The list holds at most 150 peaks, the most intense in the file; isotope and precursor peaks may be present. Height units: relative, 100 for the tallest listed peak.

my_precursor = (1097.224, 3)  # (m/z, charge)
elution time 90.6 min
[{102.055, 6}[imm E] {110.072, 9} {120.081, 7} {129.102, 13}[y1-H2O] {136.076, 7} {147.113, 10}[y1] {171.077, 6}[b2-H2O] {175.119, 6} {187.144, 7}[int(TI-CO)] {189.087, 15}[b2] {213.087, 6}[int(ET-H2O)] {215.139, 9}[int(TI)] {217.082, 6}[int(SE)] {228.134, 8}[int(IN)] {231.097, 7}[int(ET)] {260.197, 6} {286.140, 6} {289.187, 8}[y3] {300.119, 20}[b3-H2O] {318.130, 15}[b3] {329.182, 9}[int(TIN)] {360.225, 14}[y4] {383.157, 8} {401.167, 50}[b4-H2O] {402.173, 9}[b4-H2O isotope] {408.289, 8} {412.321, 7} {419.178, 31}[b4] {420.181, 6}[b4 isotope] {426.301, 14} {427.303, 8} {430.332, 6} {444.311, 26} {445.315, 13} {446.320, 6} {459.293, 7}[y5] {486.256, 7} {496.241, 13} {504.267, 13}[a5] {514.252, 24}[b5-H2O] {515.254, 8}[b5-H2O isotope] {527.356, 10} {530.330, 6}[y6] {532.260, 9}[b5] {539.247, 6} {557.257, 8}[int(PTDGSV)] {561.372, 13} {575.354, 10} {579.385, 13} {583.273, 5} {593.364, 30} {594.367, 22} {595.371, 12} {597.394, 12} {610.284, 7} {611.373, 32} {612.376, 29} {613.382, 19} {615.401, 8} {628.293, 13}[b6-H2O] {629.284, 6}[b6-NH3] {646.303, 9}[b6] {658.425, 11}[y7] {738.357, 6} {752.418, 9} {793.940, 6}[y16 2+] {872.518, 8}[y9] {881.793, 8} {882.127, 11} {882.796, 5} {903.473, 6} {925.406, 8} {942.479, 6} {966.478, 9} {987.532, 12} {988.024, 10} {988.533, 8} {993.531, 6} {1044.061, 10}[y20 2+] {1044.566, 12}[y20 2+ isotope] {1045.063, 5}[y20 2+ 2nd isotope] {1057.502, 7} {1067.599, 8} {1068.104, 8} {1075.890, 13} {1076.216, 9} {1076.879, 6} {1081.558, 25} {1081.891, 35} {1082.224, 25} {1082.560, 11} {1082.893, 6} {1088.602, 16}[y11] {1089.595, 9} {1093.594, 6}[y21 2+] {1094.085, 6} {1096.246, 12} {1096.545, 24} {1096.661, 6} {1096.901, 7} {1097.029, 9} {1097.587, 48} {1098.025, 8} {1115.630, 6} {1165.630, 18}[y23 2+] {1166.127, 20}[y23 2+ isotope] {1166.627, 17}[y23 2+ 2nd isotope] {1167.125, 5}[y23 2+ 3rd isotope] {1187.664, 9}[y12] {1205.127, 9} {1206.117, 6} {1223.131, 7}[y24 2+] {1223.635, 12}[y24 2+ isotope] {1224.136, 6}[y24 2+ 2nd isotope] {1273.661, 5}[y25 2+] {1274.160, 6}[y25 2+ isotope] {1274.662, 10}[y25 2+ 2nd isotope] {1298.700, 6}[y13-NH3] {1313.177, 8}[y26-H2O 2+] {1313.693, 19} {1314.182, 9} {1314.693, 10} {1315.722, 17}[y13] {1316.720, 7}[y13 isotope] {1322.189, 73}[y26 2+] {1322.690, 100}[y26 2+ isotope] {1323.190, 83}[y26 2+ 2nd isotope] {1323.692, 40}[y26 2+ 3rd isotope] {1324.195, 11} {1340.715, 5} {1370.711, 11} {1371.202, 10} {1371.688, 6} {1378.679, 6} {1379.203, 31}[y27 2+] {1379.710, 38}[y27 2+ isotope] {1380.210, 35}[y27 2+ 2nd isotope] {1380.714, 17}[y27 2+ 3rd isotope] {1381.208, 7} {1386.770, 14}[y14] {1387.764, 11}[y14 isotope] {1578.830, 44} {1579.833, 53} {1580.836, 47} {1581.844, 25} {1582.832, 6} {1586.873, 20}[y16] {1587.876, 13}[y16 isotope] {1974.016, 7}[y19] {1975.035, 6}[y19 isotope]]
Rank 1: TSETINPTDGSVIC[Carbamidomethyl]QVSLAQVTDVDKAVAAAK selected as M+1 (confidence 0.90)
Modified residues: carbamidomethylation on C14; Formula: C138H234N38O52S; Calculated mass: 3287.6555 Da; Matched intensity: 50%; Source protein: Cytosolic 10-formyltetrahydrofolate dehydrogenase (ALDH1L1, O75891); Location: 438-469; Taxon: Homo sapiens; Neutral mass: 3288.650 Da (M+1 peak); Order taken from the database: T1-S2, G10-S11, C14-V16, S17-L18, T22-D23, V24-D25

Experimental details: Taxon: Homo sapiens. Sample details: material: bladder tissue; method: LC-MS/MS, Q Exactive HF. Proteolysis was carried out with trypsin. Fragmentation type: HCD.